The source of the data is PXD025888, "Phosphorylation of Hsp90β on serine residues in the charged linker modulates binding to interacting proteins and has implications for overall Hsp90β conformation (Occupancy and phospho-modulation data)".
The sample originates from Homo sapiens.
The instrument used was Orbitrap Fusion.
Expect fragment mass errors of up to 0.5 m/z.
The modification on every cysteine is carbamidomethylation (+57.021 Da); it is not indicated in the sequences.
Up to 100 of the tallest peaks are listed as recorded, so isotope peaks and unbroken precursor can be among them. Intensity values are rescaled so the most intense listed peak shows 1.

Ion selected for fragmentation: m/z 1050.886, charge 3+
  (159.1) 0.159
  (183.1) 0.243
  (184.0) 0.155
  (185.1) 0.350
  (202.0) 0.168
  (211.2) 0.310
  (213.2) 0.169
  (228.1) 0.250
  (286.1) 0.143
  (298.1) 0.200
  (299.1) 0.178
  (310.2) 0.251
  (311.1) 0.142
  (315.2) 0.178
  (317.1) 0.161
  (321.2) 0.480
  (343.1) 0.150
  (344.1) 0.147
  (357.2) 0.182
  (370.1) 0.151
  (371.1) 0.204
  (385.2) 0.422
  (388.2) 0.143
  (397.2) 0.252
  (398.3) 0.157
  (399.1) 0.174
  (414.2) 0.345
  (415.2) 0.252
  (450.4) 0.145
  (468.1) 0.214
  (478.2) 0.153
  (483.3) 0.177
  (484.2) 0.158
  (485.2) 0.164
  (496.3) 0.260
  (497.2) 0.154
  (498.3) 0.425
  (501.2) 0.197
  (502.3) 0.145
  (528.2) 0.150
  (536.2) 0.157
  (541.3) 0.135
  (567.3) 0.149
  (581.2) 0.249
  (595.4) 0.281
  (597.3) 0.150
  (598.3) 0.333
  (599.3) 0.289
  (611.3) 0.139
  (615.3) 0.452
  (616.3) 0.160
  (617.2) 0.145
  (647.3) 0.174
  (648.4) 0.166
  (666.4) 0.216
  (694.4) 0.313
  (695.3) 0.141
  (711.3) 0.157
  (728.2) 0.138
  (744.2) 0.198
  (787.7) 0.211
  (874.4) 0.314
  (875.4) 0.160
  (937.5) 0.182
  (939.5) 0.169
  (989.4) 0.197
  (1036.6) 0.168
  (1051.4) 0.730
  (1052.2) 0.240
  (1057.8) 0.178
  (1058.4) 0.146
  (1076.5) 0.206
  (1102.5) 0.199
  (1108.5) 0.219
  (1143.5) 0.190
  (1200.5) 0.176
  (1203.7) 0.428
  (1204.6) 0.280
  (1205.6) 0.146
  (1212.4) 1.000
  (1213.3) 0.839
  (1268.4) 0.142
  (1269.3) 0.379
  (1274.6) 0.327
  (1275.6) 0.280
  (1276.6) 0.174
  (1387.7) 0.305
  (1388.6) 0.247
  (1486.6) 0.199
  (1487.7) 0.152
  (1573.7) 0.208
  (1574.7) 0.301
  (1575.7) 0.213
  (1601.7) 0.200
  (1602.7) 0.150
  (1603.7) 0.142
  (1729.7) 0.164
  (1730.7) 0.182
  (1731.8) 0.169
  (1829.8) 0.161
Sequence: NSDANLLPLVADVVQDVLATLDQFYDK[Label:13C(6)15N(2)]R[Label:13C(6)15N(4)]
Match probability: 0.99
Other candidates: none close
Elemental formula: C127[13C]12H222N30[15N]6O46; Matched intensity: 37%; Species: Homo sapiens; Neutral mass: 3149.636 Da; Residues the ladder does not order: N1-S2, N5-L6, P8-V10, D12-V14, Q23-F24, Y25-D26
Peak identities:
y1: 185.1
b2: 202.0
b3: 317.1
y2: 321.2
b4-H2O: 370.1
b4-NH3: 371.1
b4: 388.2
b5-NH3: 485.2
b6-H2O: 597.3
y4: 599.3
b6: 615.3
b6 13C: 616.3
y11²⁺: 694.4
b7-NH3 or b14²⁺: 711.3
y6: 874.4
y6 13C: 875.4
y7: 989.4
y18²⁺: 1057.8
y8: 1102.5
b11: 1108.5
y9: 1203.7
y9 13C: 1204.6
y21²⁺: 1212.4
y10: 1274.6
y10 13C: 1275.6
y11: 1387.7
y11 13C: 1388.6
y12: 1486.6
y12 13C: 1487.7
y13: 1601.7
y13 13C: 1602.7
y14: 1729.7
y14 13C: 1730.7